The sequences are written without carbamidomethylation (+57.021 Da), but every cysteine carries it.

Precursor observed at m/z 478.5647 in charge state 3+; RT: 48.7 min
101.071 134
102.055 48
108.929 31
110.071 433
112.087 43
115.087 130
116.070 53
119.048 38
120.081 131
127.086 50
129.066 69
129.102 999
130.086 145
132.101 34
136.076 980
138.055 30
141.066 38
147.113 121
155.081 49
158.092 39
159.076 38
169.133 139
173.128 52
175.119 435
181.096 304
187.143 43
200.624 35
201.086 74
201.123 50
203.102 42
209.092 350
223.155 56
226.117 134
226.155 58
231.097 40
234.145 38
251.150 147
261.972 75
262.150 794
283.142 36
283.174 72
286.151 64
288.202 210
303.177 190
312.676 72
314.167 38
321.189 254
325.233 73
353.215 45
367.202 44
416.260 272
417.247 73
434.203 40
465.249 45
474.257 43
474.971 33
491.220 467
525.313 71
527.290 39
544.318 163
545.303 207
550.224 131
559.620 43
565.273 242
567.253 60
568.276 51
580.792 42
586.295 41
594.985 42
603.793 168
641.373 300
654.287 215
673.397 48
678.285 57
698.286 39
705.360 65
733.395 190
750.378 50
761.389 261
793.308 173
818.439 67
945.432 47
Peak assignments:
  175.119 y1 +R
  303.177 y2 +Q
  416.260 y3 +L
  544.318 y4 +Q
  641.373 y5 +P
  321.189 y5²⁺
  550.224 b4
  678.285 b5 +Q
  793.308 b6 +D
  158.092 y1-NH3
  286.151 y2-NH3
  527.290 y4-NH3
  312.676 y5-NH3²⁺
  101.071 immonium Q
  112.087 immonium R-NH3
  136.076 immonium Y
Putative peptide: YRDDQDPQLQR
Reliability: 0.99
PTMs: none
Error: +1.9 ppm
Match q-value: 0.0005
Observed mass: 1432.672 Da

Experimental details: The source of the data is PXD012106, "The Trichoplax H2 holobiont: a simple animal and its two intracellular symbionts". The sample was prepared from Trichoplax sp. H2. Recorded for this sample: material: whole animals. Protease used: trypsin. The instrument in this experiment was Q Exactive; ions were fragmented by HCD.